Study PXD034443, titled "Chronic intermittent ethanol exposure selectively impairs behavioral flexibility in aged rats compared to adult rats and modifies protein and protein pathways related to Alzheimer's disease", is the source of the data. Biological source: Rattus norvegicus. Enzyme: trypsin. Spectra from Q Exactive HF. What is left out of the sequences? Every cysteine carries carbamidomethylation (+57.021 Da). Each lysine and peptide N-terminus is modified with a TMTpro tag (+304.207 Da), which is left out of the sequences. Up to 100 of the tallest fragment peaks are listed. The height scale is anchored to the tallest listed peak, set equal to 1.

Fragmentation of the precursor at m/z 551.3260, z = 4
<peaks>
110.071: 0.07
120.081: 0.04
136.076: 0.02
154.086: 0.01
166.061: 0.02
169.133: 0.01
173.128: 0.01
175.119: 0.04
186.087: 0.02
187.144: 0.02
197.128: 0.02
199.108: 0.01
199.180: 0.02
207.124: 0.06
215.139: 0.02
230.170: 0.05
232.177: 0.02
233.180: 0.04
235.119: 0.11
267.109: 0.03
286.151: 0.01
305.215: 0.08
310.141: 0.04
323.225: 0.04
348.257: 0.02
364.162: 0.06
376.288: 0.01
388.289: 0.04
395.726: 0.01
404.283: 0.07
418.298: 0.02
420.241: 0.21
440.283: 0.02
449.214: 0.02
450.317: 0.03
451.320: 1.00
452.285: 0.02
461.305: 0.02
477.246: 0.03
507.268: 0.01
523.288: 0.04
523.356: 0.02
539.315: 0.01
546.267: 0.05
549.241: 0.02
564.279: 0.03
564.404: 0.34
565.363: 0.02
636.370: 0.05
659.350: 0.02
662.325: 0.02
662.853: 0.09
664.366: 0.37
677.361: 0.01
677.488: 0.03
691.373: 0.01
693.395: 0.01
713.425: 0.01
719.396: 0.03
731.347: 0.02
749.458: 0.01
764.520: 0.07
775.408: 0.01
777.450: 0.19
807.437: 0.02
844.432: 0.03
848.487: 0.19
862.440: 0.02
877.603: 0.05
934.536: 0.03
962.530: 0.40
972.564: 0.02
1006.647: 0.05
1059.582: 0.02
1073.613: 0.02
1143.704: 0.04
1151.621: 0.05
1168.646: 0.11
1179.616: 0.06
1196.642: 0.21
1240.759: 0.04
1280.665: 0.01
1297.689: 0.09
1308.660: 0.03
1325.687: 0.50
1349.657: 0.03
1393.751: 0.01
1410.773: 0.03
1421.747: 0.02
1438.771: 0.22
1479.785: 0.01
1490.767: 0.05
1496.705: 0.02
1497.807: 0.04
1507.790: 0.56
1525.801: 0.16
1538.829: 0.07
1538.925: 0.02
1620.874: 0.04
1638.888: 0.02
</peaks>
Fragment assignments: 110.071 imm. H | 186.087 int AN | 207.124 int PH-CO | 235.119 int PH | 267.109 int HE | 305.215 whole tag | 364.162 int PHE | 420.241 b(1) | 451.320 y(1) | 477.246 int PHEL | 523.288 a(2) | 564.279 int PHELS | 564.404 y(2) | 636.370 a(3) | 664.366 b(3) | 677.361 int PHELSL | 677.488 y(3) | 713.425 y(10)++ | 749.458 a(4) | 764.520 y(4) | 777.450 b(4) | 848.487 b(5) | 877.603 y(5) | 934.536 a(6) | 962.530 b(6) | 1006.647 y(6) | 1059.582 b(7) | 1143.704 y(7) | 1168.646 a(8) | 1179.616 b(8)-NH3 | 1196.642 b(8) | 1240.759 y(8) | 1297.689 a(9) | 1308.660 b(9)-NH3 | 1325.687 b(9) | 1410.773 a(10) | 1421.747 b(10)-NH3 | 1438.771 b(10) | 1497.807 a(11) | 1507.790 b(11)-H2O | 1525.801 b(11) | 1538.925 y(11) | 1620.874 b(12)-H2O | 1638.888 b(12)
Candidate: DMLLANPHELSLLK - confident, 99%
PTMs: only the fixed ones; Chemical formula: C87[13C]14H170N20[15N]4O27S; Backbone bonds with an ion: 12 of 13; Protein: DNA damage inducible 1 homolog 2 (Ddi2, A0A8I5Y0Y2); Position in protein: 140-153; Neutral mass: 2201.275 Da; Residues whose order the peaks leave open: M2-L3